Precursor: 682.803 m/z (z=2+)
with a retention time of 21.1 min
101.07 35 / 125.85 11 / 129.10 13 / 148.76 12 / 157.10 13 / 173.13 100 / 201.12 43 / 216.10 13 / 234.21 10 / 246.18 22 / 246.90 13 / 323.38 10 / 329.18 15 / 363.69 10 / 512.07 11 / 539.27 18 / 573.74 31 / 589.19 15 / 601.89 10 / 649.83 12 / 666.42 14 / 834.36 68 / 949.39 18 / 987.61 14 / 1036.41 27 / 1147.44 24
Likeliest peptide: TVQSDPSC(+57.02)EDVK
Assignment confidence: strong
Next best: n/a
Modifications: carbamidomethylation on C8 | Molecular formula: C54H89N15O24S | Monoisotopic mass: 1363.5926 Da | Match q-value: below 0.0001 | Protein: Isoform 2 of ADP-ribosylation factor-like protein 6 (Arl6, O88848-2) | Location: 181-192 | Precursor neutral mass: 1363.591 Da | Order not fixed by the main ion series: T1-V2, P6-D10, V11-K12
Ions assigned: 101.07 (Imm-Q); 129.10 (y1-H2O); 173.13 (a2); 201.12 (b2); 216.10 (internal-QS); 246.18 (y2); 329.18 (b3); 573.74 (y10-H2O(2+)); 589.19 (internal-PSC(+57.02)ED); 834.36 (y7); 949.39 (y8)

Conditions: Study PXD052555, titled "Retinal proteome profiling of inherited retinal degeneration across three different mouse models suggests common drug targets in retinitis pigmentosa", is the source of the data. Organism(s): Mus musculus. enzyme=trypsin. Which instrument and fragmentation? Q Exactive and HCD.